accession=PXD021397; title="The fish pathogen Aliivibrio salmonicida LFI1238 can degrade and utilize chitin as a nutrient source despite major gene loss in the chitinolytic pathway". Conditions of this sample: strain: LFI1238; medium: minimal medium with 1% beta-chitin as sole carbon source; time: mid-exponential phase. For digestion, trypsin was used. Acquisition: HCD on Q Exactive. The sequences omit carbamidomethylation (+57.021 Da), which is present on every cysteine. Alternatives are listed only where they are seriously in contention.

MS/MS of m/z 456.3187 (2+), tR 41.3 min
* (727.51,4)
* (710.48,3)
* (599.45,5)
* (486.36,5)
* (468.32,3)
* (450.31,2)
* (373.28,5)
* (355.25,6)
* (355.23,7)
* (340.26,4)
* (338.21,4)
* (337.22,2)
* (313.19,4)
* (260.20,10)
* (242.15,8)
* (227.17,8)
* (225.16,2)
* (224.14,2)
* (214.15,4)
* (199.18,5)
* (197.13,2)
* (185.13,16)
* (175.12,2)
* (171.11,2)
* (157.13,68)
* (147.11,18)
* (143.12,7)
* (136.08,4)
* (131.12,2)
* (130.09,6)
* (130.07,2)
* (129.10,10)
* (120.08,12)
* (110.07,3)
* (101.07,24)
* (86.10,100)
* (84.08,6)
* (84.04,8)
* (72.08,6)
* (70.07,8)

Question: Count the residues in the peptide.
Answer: 8 residues long.

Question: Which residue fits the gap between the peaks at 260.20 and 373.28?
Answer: Gap of 113.08 observed, consistent with residue mass 113.08 for leucine or isoleucine (L/I).

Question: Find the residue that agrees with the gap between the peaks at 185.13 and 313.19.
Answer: The spacing comes out at 128.06. That corresponds to glutamine (Q), residue mass 128.06.

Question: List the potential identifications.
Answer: ALQILLLK
ID confidence: confident, 99%
Runners-up: none close

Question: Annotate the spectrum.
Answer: 84.04 [Q-NH3 immonium] | 84.08 [K-NH3 immonium] | 86.10 [L/I immonium] | 101.07 [Q immonium] | 129.10 [y1-H2O] | 130.09 [y1-NH3] | 147.11 [y1] | 157.13 [a2] | 185.13 [b2] | 199.18 [internal-IL-CO] | 214.15 [internal-LQ-CO] | 227.17 [internal-IL] | 242.15 [internal-LQ] | 260.20 [y2] | 313.19 [b3] | 340.26 [internal-ILL] | 355.23 [internal-LQI] | 373.28 [y3] | 468.32 [internal-LQIL] | 486.36 [y4] | 599.45 [y5] | 710.48 [y6-NH3] | 727.51 [y6]

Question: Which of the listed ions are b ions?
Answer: b2 and b3.